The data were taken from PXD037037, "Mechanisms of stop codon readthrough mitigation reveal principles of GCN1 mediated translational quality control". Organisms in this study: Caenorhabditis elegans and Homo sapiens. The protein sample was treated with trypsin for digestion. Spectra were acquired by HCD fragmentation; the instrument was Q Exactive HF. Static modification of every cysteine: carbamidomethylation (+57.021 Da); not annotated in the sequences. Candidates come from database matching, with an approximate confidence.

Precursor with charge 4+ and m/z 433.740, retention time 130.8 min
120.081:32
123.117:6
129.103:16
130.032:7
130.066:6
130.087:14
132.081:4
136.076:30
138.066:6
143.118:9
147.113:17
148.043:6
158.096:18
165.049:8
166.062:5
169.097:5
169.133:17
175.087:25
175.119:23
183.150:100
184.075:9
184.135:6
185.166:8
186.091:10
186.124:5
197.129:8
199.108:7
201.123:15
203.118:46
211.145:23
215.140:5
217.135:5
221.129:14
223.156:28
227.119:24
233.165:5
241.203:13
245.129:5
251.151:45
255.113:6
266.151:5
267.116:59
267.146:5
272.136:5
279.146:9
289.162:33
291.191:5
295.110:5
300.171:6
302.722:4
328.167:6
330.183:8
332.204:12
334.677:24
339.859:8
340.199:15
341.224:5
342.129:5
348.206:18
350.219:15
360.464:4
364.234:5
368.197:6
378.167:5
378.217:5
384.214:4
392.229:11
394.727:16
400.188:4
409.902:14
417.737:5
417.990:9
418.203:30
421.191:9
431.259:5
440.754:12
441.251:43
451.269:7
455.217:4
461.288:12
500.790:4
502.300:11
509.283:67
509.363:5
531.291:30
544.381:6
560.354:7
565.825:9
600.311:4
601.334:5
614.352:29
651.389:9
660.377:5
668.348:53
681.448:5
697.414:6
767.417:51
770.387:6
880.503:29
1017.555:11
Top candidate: M[Oxidation]FPIPIHLVHLENR
Confidence: 0.99
PTMs: oxidation on M1; Theoretical neutral mass: 1730.9290 Da; Bond coverage: 11 of 13; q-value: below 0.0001; Organism: Caenorhabditis elegans; Neutral mass: 1730.931 Da
Peak assignments: y1 = 175.119 | y2 = 289.162 | y3 = 418.203 | y4 = 531.291 | y4++ = 266.151 | y5 = 668.348 | y5++ = 334.677 | y6 = 767.417 | y6++ = 384.214 | y7 = 880.503 | y7++ = 440.754 | y8 = 1017.555 | y8++ = 509.283 | y8+++ = 339.859 | y9++ = 565.825 | y10++ = 614.352 | y10+++ = 409.902 | b2 = 295.110 | b10++ = 601.334 | y2-NH3 = 272.136 | y3-H2O = 400.188 | b3-CH4SO = 328.167 | b4-CH4SO = 441.251 | b6-CH4SO = 651.389 | a2 = 267.116 | parent-CH4SO++++ = 417.737 | int PIH = 348.206 | int HLV = 350.219 | int IHL = 364.234 | int IPIH = 461.288 | int PIHLV = 560.354 | int PIHLVH = 697.414 | imm(F) = 120.081 | parent-CH4SO++++ 13C = 417.990